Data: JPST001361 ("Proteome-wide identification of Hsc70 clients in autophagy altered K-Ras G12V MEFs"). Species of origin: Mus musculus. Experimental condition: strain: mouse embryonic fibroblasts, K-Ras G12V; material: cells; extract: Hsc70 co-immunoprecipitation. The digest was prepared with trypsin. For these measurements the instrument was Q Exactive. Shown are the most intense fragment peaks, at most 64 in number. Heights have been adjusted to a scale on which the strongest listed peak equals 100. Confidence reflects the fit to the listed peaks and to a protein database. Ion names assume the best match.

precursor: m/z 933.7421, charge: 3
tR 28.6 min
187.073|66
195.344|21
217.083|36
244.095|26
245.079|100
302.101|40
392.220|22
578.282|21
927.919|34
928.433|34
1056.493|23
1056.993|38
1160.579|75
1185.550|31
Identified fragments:
ion	m/z
y4	392.220
y6	578.282
y12	1160.579
y19^2+	927.919
y22^2+	1056.493
b2	245.079
b3	302.101
a2	217.083
int(EG)	187.073
int(GEG)	244.095
y22^2+ M+1	1056.993
Peptide matches:
- DEGEGAEASVGAGDHQEPGVETVGESASK: highly likely, 90%
Matched intensity: 85%
Backbone bonds with an ion: 7 of 28
From protein: A-kinase anchor protein 12 (Akap12, Q9WTQ5)
Residues: 186-214
Organism: Mus musculus
Order not shown by the fragments: D1-E2, E4-E7, A8-V10, G11-E17, P18-V23, G24-E25, S26-K29